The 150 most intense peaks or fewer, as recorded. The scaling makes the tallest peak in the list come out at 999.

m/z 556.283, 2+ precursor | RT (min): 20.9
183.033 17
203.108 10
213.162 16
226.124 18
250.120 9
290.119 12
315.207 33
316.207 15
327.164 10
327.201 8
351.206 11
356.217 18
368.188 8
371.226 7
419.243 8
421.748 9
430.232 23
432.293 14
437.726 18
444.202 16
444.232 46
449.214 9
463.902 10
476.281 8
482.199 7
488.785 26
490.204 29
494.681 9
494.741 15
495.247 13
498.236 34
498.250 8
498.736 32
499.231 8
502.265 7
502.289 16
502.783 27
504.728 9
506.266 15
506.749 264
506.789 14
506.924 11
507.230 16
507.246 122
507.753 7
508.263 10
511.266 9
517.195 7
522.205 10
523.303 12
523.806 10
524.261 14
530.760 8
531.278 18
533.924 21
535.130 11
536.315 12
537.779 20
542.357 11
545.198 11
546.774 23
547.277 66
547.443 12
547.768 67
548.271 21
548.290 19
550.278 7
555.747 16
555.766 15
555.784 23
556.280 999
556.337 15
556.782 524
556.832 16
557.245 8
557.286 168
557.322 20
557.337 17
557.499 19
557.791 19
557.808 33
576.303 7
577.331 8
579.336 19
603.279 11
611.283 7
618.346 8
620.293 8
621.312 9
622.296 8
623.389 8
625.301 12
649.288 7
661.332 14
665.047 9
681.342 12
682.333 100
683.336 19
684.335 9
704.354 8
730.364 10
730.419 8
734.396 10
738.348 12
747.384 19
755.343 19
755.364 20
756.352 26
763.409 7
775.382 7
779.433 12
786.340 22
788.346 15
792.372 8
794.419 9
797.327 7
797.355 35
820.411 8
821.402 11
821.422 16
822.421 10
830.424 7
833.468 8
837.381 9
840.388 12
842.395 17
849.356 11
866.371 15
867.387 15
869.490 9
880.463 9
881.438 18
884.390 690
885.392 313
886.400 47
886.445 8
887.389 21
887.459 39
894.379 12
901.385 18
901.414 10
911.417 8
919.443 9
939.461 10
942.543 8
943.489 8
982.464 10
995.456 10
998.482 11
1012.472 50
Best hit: VKSDGTW(ox)FR
Match confidence: 70%
Neutral mass: 1110.551 Da
Fragment annotation:
524.261	y3
625.301	y4
682.333	y5
797.355	y6
884.390	y7
1012.472	y8
506.749	y8 2+
315.207	b3
430.232	b4
507.230	y3-NH3
866.371	y7-H2O
995.456	y8-NH3
498.236	y8-NH3 2+
919.443	b8-H2O
547.277	prec-H2O 2+
547.768	prec-NH3 2+
556.280	prec 2+
316.207	b3 isotope
498.736	y8-NH3 2+ isotope
548.271	prec-NH3 2+ isotope
556.782	prec 2+ isotope
557.286	prec 2+ 2nd isotope
683.336	y5 isotope
684.335	y5 2nd isotope
885.392	y7 isotope
886.400	y7 2nd isotope

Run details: Source organism: Bos taurus. The study examines the gut microbiome of a herd of rewilded cattle foraging on forest plants, grasses and seaweeds, using metagenomics, metaproteomics and plant DNA sequencing. Faecal samples from one collection period were analysed by metaproteomics to see which forages are digested and how microbial functions look. Sample details: material: feces; setting: rewilded free-ranging herd, forest and coastal foraging; extract: microbial cell protein, in-gel tryptic digest. The protease used was trypsin. MS used: timsTOF Pro.